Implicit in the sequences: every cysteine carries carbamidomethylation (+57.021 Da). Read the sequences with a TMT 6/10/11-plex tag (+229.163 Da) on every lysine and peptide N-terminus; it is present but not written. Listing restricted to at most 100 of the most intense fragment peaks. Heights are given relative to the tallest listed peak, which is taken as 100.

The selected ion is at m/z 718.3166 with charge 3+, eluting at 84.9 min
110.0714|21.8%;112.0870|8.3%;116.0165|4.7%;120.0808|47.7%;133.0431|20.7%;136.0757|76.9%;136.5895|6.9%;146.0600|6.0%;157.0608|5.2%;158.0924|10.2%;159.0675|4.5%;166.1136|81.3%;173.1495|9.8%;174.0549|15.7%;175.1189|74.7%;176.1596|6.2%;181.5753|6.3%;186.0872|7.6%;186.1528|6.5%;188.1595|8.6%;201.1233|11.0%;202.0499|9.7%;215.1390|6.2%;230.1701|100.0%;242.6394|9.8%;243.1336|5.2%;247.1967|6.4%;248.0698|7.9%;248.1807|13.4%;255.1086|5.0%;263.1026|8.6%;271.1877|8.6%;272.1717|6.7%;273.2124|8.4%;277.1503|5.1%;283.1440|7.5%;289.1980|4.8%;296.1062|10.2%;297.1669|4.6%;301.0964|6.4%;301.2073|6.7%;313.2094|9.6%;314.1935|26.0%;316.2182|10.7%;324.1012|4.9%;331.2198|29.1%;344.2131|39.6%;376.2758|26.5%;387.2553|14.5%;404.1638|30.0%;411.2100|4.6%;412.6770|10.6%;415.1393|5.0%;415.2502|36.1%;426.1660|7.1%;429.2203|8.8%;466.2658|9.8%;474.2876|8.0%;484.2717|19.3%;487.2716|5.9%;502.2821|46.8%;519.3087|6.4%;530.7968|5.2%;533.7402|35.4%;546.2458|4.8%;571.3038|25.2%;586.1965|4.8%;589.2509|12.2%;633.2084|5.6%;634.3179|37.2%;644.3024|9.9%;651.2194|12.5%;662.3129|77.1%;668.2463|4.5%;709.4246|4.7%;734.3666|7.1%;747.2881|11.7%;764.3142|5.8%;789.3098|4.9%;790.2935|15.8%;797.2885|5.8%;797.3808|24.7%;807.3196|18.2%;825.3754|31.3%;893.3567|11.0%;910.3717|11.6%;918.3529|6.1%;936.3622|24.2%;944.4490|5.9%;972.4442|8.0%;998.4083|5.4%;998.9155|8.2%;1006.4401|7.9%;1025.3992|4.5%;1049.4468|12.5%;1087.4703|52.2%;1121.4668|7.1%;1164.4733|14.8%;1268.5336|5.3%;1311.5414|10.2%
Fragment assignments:
175.1189	y1
331.2198	y2
166.1136	y2(2+)
412.6770	y5(2+)
533.7402	y7(2+)
344.2131	b1
415.2502	b2
502.2821	b3
662.3129	b4
825.3754	b5
972.4442	b6
1087.4703	b7
158.0924	y1-17
313.2094	y2-18
314.1935	y2-17
429.2203	y3-17
589.2509	y4-17
807.3196	y5-17
404.1638	y5-17(2+)
936.3622	y6-17
1049.4468	y7-17
1164.4733	y8-17
1311.5414	y9-17
484.2717	b3-18
644.3024	b4-18
316.2182	a1
387.2553	a2
474.2876	a3
634.3179	a4
797.3808	a5
944.4490	a6
215.1390	internal IE-28
243.1336	internal IE
248.0698	internal SC
263.1026	internal FD
296.1062	internal CY-28
324.1012	internal CY
426.1660	internal YFD
586.1965	internal CYFD
112.0870	imm R-17
120.0808	imm F
133.0431	imm C(cam)
136.0757	imm Y
230.1701	intact tag
Candidate sequences:
  NASCYFDIEW[+31.9898]CDRR - 90%
Mods: dioxidation on W10; Monoisotopic mass: 2151.9305 Da; Precursor mass error: -1.2 ppm; Intensity explained: 71%; Backbone bonds with an ion: 10 of 13; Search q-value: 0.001; Protein: Fascin (Fscn1, Q61553); Position in protein: 331-344; Measured neutral mass: 2151.928 Da

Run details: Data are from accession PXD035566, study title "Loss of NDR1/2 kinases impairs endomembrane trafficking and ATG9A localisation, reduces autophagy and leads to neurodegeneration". The sample is from Mus musculus. The sample: strain: C57BL/6J background; material: hippocampus; time: postnatal day 20; extract: total proteome (phospho-enrichment flow-through), high-pH reversed-phase fraction; tmt mix: 5 control and 5 Ndr1/2 double knockout hippocampi; fraction: high-pH fraction 4. The protease used was trypsin. Instrument: Orbitrap Eclipse; fragmentation: HCD.